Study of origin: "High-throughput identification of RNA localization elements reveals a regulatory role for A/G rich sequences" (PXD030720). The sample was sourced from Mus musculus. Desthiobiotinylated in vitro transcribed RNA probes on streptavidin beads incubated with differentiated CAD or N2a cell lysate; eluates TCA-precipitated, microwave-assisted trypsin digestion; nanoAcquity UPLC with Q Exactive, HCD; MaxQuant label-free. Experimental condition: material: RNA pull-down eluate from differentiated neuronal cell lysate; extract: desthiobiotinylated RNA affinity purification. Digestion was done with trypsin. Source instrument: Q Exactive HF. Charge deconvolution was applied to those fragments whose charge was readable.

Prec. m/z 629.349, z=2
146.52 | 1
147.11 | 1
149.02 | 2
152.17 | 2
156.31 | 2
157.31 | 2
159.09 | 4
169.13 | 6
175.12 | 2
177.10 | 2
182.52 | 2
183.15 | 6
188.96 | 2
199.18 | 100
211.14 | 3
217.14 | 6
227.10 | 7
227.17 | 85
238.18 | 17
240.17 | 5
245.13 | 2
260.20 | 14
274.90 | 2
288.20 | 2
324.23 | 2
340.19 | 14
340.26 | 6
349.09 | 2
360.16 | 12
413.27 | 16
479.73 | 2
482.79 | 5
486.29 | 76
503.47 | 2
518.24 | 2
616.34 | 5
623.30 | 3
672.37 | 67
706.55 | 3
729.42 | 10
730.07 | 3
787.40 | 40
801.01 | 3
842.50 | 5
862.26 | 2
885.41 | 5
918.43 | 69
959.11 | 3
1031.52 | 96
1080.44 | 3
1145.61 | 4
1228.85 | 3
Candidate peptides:
- LLLMDWPELK: confident
Modifications: none
Molecular formula: C60H96N12O15S
Share of listed intensity explained: 81%
Cleavages seen: 7 of 9
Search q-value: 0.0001
Taxon: Mus musculus
Stretches of unproven order: P7-E8
Explained peaks: 147.11 (y1), 260.20 (y2), 486.29 (y4), 672.37 (y5), 787.40 (y6), 918.43 (y7), 1031.52 (y8), 227.17 (b2), 340.26 (b3), 199.18 (a2), 217.14 (int LM-CO), 227.10 (int PE), 245.13 (int LM), 340.19 (int PEL), 360.16 (int LMD), 159.09 (immonium W)